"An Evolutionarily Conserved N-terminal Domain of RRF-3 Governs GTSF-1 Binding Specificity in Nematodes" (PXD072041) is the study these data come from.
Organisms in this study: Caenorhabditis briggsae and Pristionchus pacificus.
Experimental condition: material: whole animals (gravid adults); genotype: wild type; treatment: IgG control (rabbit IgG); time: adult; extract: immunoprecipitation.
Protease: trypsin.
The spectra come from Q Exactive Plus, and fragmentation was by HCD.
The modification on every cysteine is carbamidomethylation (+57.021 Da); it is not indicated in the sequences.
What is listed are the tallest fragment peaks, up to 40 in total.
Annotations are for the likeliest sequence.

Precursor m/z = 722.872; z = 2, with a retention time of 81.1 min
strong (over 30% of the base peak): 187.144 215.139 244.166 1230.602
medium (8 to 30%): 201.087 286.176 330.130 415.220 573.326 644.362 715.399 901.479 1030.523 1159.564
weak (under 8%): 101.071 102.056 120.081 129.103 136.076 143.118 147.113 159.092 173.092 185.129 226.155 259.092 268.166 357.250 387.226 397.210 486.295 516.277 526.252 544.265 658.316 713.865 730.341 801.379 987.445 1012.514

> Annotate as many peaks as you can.
147.113 y1+ | 244.166 y2+ | 357.250 y3+ | 486.295 y4+ | 573.326 y5+ | 644.362 y6+ | 715.399 y7+ | 901.479 y8+ | 1030.523 y9+ | 1159.564 y10+ | 1230.602 y11+ | 215.139 b2+ | 286.176 b3+ | 415.220 b4+ | 544.265 b5+ | 730.341 b6+ | 801.379 b7+ | 129.103 y1-H2O+ | 226.155 y2-H2O+ | 1012.514 y9-H2O+ | 268.166 b3-H2O+ | 397.210 b4-H2O+ | 526.252 b5-H2O+ | 187.144 a2+ | 387.226 a4+ | 713.865 parent-H2O++ | 173.092 internal AE-CO | 185.129 internal LA | 201.087 internal AE | 259.092 internal EE | 330.130 internal AEE | 102.056 Imm-E | 159.092 Imm-W

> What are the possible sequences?
TLAEEWAASELPK
How sure: 99%